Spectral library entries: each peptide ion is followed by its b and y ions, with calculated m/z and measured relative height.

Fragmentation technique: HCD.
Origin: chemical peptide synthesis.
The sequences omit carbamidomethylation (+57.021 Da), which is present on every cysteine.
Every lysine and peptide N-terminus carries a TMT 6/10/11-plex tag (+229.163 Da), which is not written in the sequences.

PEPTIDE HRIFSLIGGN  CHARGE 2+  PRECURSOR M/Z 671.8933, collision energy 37
	133.061;51 y1
	190.082;18 y2
	247.104;21 y3
	360.188;10 y4
	367.229;5 b1
	435.761;50 b5²⁺
	473.272;3 y5
	492.303;100 b6²⁺
	523.330;9 b2
	548.845;54 b7²⁺
	577.356;36 b8²⁺
	605.867;33 b9²⁺
	636.414;3 b3
	870.515;8 b5
	976.557;3 y9
	983.599;32 b6
	1096.683;9 b7
	1153.704;6 b8

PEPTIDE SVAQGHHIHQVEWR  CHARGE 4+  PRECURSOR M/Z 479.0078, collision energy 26
	175.119;14 y1
	295.158;4 y4²⁺
	317.202;4 b1
	359.188;9 y5²⁺
	361.198;45 y2
	368.861;4 y8³⁺
	399.554;29 b9³⁺
	405.227;46 b6²⁺
	414.548;18 y9³⁺
	416.271;39 b2
	427.717;16 y6²⁺
	442.241;86 b10³⁺
	473.756;57 b7²⁺
	484.259;18 y7²⁺
	487.308;52 b3
	490.241;75 y3
	518.278;23 b12³⁺
	530.298;55 b8²⁺
	552.789;52 y8²⁺
	589.309;73 y4
	598.828;100 b9²⁺
	615.366;12 b4
	621.318;18 y9²⁺
	649.829;54 y10²⁺
	662.857;12 b10²⁺
	672.388;21 b5
	713.858;11 y11²⁺
	717.368;45 y5
	749.377;4 y12²⁺
	809.447;12 b6
	854.427;18 y6
	946.506;4 b7
	967.511;7 y7
	1104.570;5 y8

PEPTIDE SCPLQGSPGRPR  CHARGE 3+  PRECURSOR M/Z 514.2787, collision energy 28
	175.119;31 y1
	272.172;26 y2
	291.677;54 y5²⁺
	363.704;15 y7²⁺
	427.733;31 y8²⁺
	477.233;100 b2
	532.802;12 y10²⁺
	582.347;70 y5
	612.817;19 y11²⁺
	635.332;37 b10²⁺
	687.370;67 b4
	726.401;51 y7
	815.428;17 b5
	854.459;18 y8
	959.482;12 b7

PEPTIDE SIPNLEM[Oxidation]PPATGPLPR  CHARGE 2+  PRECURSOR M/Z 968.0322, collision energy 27
	175.119;1 y1
	272.172;4 y2
	317.202;27 b1
	430.286;100 b2
	482.309;1 y4
	527.339;1 b3
	539.330;7 y5
	640.378;3 y6
	641.382;5 b4
	753.393;13 y14²⁺
	754.466;6 b5
	808.468;3 y8
	809.935;5 y15²⁺
	883.509;14 b6
	905.520;24 y9
	1030.544;10 b7
	1052.556;6 y10
	1181.598;3 y11
	1294.682;1 y12
	1408.725;1 y13
	1505.778;18 y14

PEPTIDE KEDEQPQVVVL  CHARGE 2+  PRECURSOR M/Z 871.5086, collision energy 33
	231.170;4 y2
	544.803;22 b5²⁺
	587.428;2 b1
	593.329;7 b6²⁺
	654.419;2 y6
	657.359;100 b7²⁺
	706.893;98 b8²⁺
	716.471;1 b2
	756.427;67 b9²⁺
	805.961;16 b10²⁺
	831.498;4 b3
	960.540;3 b4
	1088.599;12 b5
	1313.710;2 b7
	1412.779;1 b8

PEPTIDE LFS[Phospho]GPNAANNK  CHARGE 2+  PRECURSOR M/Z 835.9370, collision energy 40
	343.254;100 b1
	376.276;49 y1
	490.319;53 y2
	604.362;31 y3
	675.399;27 y4
	746.436;15 y5
	957.531;8 y7
	1014.553;8 y8

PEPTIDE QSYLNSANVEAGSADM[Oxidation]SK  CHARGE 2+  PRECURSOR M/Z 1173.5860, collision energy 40
	358.229;86 b1
	376.276;86 y1
	445.261;91 b2
	463.308;60 y2
	608.324;100 b3
	610.343;13 y3
	721.408;67 b4
	725.370;5 y4
	835.451;68 b5
	883.439;3 y6
	922.483;43 b6
	940.461;4 y7
	993.520;31 b7
	1011.498;5 y8
	1107.563;59 b8
	1140.540;4 y9
	1206.632;22 b9
	1335.674;24 b10
	1406.711;11 b11
	1463.733;3 b12
	1736.829;5 b15

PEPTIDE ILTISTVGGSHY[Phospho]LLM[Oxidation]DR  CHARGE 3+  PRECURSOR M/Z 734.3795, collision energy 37
	175.119;72 y1
	290.146;15 y2
	343.254;56 b1
	437.181;9 y3
	456.338;39 b2
	522.223;34 y7²⁺
	550.265;10 y4
	557.386;100 b3
	565.739;10 y8²⁺
	594.249;6 y9²⁺
	622.760;35 y10²⁺
	648.380;24 b11²⁺
	663.349;19 y5
	670.470;53 b4
	672.294;6 y11²⁺
	757.502;51 b5
	769.895;41 b12²⁺
	826.437;21 b13²⁺
	858.550;44 b6
	906.379;20 y6
	957.618;11 b7
	1014.640;12 b8
	1043.438;6 y7
	1071.661;12 b9
	1158.693;14 b10
	1244.513;16 y10

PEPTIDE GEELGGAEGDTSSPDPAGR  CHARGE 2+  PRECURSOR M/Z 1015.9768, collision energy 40
	175.119;9 y1
	232.140;2 y2
	287.192;4 b1
	303.178;1 y3
	400.230;100 y4
	416.234;11 b2
	545.277;19 b3
	612.310;2 y6
	658.361;7 b4
	715.382;6 b5
	772.404;8 b6
	843.441;6 b7
	887.422;7 y9
	972.484;5 b8
	1029.505;2 b9
	1059.470;2 y11
	1144.532;9 b10
	1245.580;1 b11
	1332.612;1 b12
	1373.593;2 y15
	1631.723;3 b15

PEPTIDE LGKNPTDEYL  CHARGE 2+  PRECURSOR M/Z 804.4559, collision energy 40
	132.102;2 y1
	295.165;5 y2
	343.254;19 b1
	400.276;7 b2
	484.818;4 b5²⁺
	535.342;10 b6²⁺
	592.856;100 b7²⁺
	657.377;21 b8²⁺
	737.335;2 y6
	738.909;3 b9²⁺
	757.534;3 b3
	871.577;8 b4
	1184.704;3 b7
	1265.657;2 y9

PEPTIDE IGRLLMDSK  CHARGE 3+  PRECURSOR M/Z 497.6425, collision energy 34
	278.692;11 b3²⁺
	376.276;11 y1
	457.296;6 b6²⁺
	463.308;72 y2
	514.810;100 b7²⁺
	574.837;11 y8²⁺
	578.335;33 y3
	709.375;22 y4

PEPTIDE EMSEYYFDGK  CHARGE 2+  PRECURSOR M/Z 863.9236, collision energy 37
	359.213;50 b1
	376.276;16 y1
	433.297;100 y2
	490.253;23 b2
	548.324;17 y3
	577.285;20 b3
	695.393;21 y4
	706.328;51 b4
	858.456;16 y5
	869.391;37 b5
	1021.519;11 y6
	1032.455;25 b6
	1150.562;4 y7
	1179.523;8 b7
	1237.594;8 y8
	1294.550;26 b8
	1351.571;5 b9
	1368.634;8 y9

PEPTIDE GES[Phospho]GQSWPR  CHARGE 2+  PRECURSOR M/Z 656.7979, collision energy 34
	175.119;48 y1
	272.172;100 y2
	287.192;19 b1
	416.234;45 b2
	458.251;31 y3
	545.283;28 y4
	583.233;5 b3
	673.342;4 y5
	730.363;60 y6
	768.313;11 b5
	855.345;4 b6